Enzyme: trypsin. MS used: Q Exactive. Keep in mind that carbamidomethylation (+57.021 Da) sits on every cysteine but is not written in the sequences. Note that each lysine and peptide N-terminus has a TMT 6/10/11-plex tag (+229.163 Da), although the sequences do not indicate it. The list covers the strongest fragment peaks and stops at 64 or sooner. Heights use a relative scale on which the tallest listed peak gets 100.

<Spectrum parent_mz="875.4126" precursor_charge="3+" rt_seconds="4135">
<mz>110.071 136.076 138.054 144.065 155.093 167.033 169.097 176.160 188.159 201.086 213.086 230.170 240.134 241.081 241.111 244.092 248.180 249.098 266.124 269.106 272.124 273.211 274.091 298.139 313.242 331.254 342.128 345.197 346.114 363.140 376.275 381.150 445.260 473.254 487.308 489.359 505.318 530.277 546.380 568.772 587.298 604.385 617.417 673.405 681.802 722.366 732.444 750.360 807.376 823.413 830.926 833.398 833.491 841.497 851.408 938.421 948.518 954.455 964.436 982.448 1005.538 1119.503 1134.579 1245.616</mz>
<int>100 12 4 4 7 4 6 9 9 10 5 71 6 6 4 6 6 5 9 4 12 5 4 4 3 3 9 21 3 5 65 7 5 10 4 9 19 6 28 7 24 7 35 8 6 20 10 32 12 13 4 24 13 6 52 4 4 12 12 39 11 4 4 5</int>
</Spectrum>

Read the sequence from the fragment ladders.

The precursor ion (m/z 875.4126, charge 3+) has a neutral mass of 2623.216 Da.

y series | from C-terminus | start H2O + H+ (19.018):
y1 376.275: +357.257 = K(+229.16)
y2 489.359: +113.084 = L/I
y3 546.380: +57.021 = G
y4 617.417: +71.037 = A
y5 732.444: +115.027 = D
y6 833.491: +101.047 = T
y7 948.518: +115.027 = D
y8 1005.538: +57.020 = G
y9 1134.579: +129.041 = E
From the last y ion to the intact peptide (MH+): 1489.64 = an unassigned stretch

For the b series, read from the N-terminus and start from a proton (1.007):
b1 345.197: +344.190 = D with the terminal +229.16
b2 473.254: +128.057 = Q
b3 530.277: +57.023 = G
b4 587.298: +57.021 = G
b5 750.360: +163.062 = Y
b6 851.408: +101.048 = T
b7 982.448: +131.040 = M
b8 1119.503: +137.055 = H

From b 1119.503, y 1134.579 and the neutral mass: 371.15 = an unassigned stretch

What the steps support is DQGGYTMH(371.15 Da)EGDTDAGLK; they leave the rest open. Any L could be I.

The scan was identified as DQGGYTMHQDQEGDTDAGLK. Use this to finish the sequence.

QDQ accounts for the 371.15 gap (calc. 371.144).
Total: 2623.223 Da calculated, 2623.216 Da from the precursor.

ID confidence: 0.99
Fragment ions: 110.07: imm. H | 136.08: imm. Y | 230.17: cleaved tag | 241.11: internal MH-CO | 244.09: internal QD | 266.12: internal HQ | 269.11: internal MH | 345.20: b1 | 376.28: y1 | 381.15: internal HQD | 445.26: a2 | 473.25: b2 | 489.36: y2 | 530.28: b3 | 546.38: y3 | 587.30: b4 | 617.42: y4 | 681.80: b10++ | 722.37: a5 | 732.44: y5 | 750.36: b5 | 823.41: a6 | 833.40: b6-H2O | 833.49: y6 | 851.41: b6 | 948.52: y7 | 954.46: a7 | 964.44: b7-H2O | 982.45: b7 | 1005.54: y8 | 1119.50: b8 | 1134.58: y9 | 1245.62: y10-NH3